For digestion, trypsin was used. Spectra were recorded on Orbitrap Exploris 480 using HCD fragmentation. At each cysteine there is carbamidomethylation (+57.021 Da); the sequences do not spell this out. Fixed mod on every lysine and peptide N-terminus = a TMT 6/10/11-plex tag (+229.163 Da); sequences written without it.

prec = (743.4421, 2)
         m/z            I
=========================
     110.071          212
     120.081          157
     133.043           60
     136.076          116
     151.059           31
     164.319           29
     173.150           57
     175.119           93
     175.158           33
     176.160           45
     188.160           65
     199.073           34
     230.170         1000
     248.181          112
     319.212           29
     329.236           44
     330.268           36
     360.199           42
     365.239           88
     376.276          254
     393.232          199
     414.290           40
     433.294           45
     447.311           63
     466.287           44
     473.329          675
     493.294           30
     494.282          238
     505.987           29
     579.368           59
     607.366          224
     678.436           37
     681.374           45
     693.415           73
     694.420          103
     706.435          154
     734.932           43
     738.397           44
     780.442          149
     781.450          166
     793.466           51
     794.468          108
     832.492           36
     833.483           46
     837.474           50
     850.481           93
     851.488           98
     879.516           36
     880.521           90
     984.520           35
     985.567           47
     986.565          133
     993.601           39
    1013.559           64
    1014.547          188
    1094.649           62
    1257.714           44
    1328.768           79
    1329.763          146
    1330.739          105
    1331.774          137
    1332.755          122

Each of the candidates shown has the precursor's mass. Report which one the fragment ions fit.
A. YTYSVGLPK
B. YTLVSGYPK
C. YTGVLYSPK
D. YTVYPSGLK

Final answer: B, YTLVSGYPK.

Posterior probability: 99%
Interpreted peaks: 376.28 [y1+], 473.33 [y2+], 693.42 [y4+], 780.44 [y5+], 879.52 [y6+], 393.23 [b1+], 494.28 [b2+], 607.37 [b3+], 706.44 [b4+], 793.47 [b5+], 850.48 [b6+], 1013.56 [b7+], 365.24 [a1+], 466.29 [a2+], 579.37 [a3+], 678.44 [a4+], 734.93 [precursor-NH3++], 136.08 [Y immonium], 230.17 [whole tag], 851.49 [b6+ isotope]